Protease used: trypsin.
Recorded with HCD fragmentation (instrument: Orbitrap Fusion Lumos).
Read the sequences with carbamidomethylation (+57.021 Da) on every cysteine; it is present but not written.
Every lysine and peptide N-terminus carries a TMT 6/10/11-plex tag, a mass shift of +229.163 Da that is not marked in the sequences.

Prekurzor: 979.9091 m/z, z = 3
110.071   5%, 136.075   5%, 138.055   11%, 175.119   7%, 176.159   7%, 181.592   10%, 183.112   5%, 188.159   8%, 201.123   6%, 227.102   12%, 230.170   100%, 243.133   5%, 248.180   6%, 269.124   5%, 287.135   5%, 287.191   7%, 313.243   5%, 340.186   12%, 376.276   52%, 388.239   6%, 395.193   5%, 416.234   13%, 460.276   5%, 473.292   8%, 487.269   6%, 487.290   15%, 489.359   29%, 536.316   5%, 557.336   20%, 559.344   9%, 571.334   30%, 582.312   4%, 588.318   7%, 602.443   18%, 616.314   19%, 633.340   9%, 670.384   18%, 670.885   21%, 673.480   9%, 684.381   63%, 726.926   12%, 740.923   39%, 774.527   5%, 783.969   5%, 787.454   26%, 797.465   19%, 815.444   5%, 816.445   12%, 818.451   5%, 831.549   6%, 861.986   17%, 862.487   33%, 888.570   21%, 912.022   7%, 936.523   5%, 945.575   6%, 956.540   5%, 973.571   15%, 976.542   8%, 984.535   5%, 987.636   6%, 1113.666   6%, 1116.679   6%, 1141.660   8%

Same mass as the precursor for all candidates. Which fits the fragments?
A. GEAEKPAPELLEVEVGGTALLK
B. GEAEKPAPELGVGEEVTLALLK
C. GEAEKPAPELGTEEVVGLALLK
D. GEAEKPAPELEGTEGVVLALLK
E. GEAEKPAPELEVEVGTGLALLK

Final answer: A, GEAEKPAPELLEVEVGGTALLK. How many b and y ions match? 21 for A, 15 for B, 14 for C, 14 for D and 14 for E.

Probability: 0.99
Assigned peaks: internal-PE (227.102) | whole tag (230.170) | internal-EL (243.133) | internal-GGTA (287.135) | b1 (287.191) | internal-PEL (340.186) | y1 (376.276) | a2 (388.239) | internal-PAPE (395.193) | b2 (416.234) | b3 (487.269) | b5++ (487.290) | y2 (489.359) | b7++ (571.334) | internal-PELLE (582.312) | a4 (588.318) | y3 (602.443) | b4 (616.314) | y4 (673.480) | b9++ (684.381) | b10++ (740.923) | y5 (774.527) | b11++ (797.465) | y6 (831.549) | b12++ (861.986) | b12++ iso1 (862.487) | y7 (888.570) | a5 (945.575) | b5-NH3 (956.540) | b5 (973.571) | y8 (987.636) | a7 (1113.666) | y9 (1116.679) | b7 (1141.660)